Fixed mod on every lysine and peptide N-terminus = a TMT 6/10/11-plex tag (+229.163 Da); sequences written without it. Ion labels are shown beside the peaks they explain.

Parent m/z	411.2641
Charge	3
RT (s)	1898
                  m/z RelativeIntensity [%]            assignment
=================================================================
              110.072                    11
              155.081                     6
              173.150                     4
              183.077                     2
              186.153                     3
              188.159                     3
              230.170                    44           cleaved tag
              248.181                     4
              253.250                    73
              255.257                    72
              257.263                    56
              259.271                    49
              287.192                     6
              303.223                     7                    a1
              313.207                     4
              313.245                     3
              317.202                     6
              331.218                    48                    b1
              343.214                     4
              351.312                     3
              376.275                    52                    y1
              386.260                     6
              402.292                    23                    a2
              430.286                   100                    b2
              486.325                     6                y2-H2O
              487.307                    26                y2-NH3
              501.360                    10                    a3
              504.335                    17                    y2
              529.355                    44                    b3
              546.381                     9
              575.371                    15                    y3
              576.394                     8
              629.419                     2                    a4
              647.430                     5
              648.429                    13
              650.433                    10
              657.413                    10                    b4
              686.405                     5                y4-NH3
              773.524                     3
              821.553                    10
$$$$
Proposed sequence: TVVQAQK (confident)
Elemental formula: C49[13C]8H100N12[15N]2O15; Mass error: +0.2 ppm; Intensity explained: 52%; Protein match: adenylate kinase (KIW84_042018, A0A9D5AS10); Position in protein: 118-124; Order not shown by the fragments: none

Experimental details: The analysed material came from Lathyrus oleraceus subsp. oleraceus. Sample conditions: material: seed protein isolate. Proteolysis was carried out with trypsin. Run on Q Exactive.